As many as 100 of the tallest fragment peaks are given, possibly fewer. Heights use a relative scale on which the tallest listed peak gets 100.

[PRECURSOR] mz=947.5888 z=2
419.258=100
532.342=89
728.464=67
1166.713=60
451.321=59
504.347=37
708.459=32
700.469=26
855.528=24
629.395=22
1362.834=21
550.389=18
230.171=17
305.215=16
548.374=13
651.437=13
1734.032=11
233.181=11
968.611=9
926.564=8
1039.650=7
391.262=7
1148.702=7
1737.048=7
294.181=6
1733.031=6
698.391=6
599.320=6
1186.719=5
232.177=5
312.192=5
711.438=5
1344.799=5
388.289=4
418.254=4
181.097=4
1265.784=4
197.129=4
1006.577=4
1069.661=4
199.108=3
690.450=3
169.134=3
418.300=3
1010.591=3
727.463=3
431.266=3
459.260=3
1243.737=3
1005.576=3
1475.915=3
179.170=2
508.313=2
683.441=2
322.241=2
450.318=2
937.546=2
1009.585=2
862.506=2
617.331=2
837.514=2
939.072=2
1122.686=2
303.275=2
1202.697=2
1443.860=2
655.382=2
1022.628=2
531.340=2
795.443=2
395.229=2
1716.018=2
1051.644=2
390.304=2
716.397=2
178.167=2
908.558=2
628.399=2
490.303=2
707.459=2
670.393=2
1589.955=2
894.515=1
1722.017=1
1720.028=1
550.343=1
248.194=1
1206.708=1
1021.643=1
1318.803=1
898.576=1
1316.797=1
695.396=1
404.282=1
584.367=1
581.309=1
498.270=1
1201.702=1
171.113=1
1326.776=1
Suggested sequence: (tmtpro)-NLPVPTLFGTVK(tmtpro)
How sure: 0.99
Modifications: a TMTpro tag on the N-terminus and a TMTpro tag on K12; Calculated monoisotopic mass: 1893.1585 Da; Precursor mass error: +2.4 ppm; Matched intensity: 81%; Cleavages seen: 11 of 11; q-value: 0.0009; Source protein: Zinc finger CCCH domain-containing protein 4 (ZC3H4, Q9UPT8); Taxon: Homo sapiens; Neutral mass: 1893.163 Da; Order not fixed by the main ion series: none
Fragment assignments: {"419.258": "b1", "532.342": "b2", "728.464": "b4", "1166.713": "y8", "451.321": "y1", "504.347": "a2", "708.459": "y4", "700.469": "a4", "855.528": "y5", "629.395": "b3", "1362.834": "y10", "550.389": "y2", "305.215": "cleaved tag", "651.437": "y3", "968.611": "y6", "926.564": "b6", "1039.650": "b7", "391.262": "a1", "1148.702": "y8-H2O", "294.181": "internal PVP", "1186.719": "b8", "312.192": "internal PTL", "711.438": "b4-NH3", "1344.799": "b10", "181.097": "internal PT-H2O", "1265.784": "y9", "197.129": "internal PV", "1069.661": "y7", "199.108": "internal PT", "690.450": "y4-H2O", "169.134": "internal PV-CO", "459.260": "internal PTLF", "1243.737": "b9", "1475.915": "y11", "508.313": "internal PVPTL", "617.331": "internal PTLFGT", "837.514": "y5-H2O", "939.072": "precursor-NH3^2", "1443.860": "b11", "655.382": "internal PVPTLF", "1022.628": "b7-NH3", "395.229": "internal PVPT", "1051.644": "y7-H2O", "908.558": "b6-H2O", "1021.643": "b7-H2O", "898.576": "a6", "1316.797": "a10", "171.113": "internal PT-CO", "1326.776": "b10-H2O"}

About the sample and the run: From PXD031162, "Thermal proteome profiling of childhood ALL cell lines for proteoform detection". In terms of species, the sample is from Homo sapiens. Conditions of this sample: material: cells; health: childhood B cell precursor acute lymphoblastic leukemia; extract: soluble protein after heat treatment; fraction: 56. Cleaved with trypsin. Instrument: Q Exactive HF; fragmentation: HCD.